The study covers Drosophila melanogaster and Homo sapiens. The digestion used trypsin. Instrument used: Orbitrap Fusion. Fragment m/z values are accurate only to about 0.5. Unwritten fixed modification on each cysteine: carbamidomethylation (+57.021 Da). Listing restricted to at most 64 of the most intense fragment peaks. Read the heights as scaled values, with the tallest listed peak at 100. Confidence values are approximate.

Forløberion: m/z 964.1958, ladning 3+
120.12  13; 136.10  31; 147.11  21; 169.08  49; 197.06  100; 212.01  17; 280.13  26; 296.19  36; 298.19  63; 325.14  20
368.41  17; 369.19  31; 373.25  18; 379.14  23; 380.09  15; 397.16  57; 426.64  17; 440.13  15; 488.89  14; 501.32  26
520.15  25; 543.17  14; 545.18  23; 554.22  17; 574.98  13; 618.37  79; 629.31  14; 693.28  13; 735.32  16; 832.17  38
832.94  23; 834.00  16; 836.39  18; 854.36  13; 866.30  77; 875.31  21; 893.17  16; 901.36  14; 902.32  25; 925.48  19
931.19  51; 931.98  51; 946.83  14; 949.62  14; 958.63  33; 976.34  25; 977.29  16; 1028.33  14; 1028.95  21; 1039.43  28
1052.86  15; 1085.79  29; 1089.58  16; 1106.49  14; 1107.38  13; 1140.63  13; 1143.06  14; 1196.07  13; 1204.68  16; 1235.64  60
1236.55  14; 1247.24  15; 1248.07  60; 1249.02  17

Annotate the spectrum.
197.06  b2
618.37  y10++
1248.07  y21++
1235.64  y10
397.16  b4
931.19  y24+++
169.08  a2
832.17  y21+++
296.19  b3
369.19  a4
136.10  Imm-Y
1085.79  y18++
1039.43  y8
501.32  y4
902.32  y7
379.14  b4-H2O
147.11  y1
1028.95  y17++
836.39  y13++
373.25  y3
893.17  y14++
1089.58  b11-NH3
949.62  y15++
1236.55  y10 isotope
629.31  y5
1106.49  b11
1196.07  b21++

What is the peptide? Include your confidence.
VPVTPNLNGTILCYLPVHCIQQLLK [confident]

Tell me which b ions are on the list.
b2, b3, b4, b11 and b21.

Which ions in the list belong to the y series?
y1, y3, y4, y5, y7, y8, y10, y13, y14, y15, y17, y18, y21 and y24.